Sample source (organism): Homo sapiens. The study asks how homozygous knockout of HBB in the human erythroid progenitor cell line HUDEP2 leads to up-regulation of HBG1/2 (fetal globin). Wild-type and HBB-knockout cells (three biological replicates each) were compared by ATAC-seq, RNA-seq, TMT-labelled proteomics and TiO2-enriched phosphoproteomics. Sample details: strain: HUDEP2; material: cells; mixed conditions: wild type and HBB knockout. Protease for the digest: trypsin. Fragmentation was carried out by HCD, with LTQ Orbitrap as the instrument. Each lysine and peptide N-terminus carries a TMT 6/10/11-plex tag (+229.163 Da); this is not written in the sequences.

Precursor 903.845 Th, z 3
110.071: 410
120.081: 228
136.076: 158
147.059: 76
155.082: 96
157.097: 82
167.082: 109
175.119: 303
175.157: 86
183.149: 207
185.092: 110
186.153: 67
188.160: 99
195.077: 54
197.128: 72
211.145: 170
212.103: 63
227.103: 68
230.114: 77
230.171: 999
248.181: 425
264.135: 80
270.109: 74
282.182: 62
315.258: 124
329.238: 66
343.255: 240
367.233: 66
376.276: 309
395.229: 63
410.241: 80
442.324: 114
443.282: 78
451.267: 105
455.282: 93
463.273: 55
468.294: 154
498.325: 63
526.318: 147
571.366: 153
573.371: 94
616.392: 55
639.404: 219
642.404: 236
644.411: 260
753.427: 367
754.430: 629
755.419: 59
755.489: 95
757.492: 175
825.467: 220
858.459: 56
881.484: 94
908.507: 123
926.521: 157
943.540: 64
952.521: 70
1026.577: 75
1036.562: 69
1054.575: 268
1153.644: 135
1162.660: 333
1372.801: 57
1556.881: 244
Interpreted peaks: y(1) = 175.119, y(4) = 468.294, y(7) = 753.427, y(8) = 881.484, y(9) = 952.521, y(11) = 1162.660, y(13) = 1372.801, y(15) = 1556.881, b(2) = 455.282, b(3) = 526.318, b(4) = 639.404, b(5) = 754.430, b(6) = 825.467, b(7) = 926.521, b(8) = 1054.575, b(9) = 1153.644, y(4)-NH3 = 451.267, b(7)-H2O = 908.507, b(8)-H2O = 1036.562, a(3) = 498.325, a(8) = 1026.577, int(PLA) = 282.182, int(PSPL) = 395.229, int(PLAQ) = 410.241, intact tag = 230.171
Candidate sequences:
* PQALDATQVPSPLPLAQPSTPPVR (prob. 0.99)
Elemental formula: C119[13C]4H202N31[15N]O36; Bonds covered: 15 of 23; From protein: Mediator of RNA polymerase II transcription subunit 26 (MED26, O95402); Residues: 304-327; Observed mass: 2708.513 Da; Order not fixed by the main ion series: P1-Q2, P10-S11, P12-L13, P14-L15, P18-T20, P21-V23